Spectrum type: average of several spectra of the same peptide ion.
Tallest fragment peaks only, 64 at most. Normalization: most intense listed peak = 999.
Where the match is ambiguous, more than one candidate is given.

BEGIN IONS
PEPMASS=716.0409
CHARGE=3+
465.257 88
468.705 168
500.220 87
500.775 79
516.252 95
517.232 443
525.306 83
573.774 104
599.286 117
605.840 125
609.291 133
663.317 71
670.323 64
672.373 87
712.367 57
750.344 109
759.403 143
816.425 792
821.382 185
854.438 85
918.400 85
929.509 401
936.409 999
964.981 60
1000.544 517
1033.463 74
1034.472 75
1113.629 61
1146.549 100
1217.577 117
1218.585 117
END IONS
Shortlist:
1) FRPDFSADPIAIGSFHAVAK, probability 0.99
Matched intensity: 93%
Peak identities: 465.257 y9++ | 468.705 b8++ | 500.775 y10++ | 516.252 b4 | 517.232 b9++ | 525.306 y5 | 573.774 b10++ | 605.840 y12++ | 609.291 b11++ | 663.317 b5 | 672.373 y6 | 750.344 b6 | 759.403 y7 | 816.425 y8 | 821.382 b7 | 918.400 b8-H2O | 929.509 y9 | 936.409 b8 | 964.981 b18++ | 1000.544 y10 | 1033.463 b9 | 1034.472 b9 M+1 | 1113.629 y11 | 1146.549 b10 | 1217.577 b11 | 1218.585 b11 M+1

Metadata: Sample organism: Zea mays. The experiment used CID for fragmentation.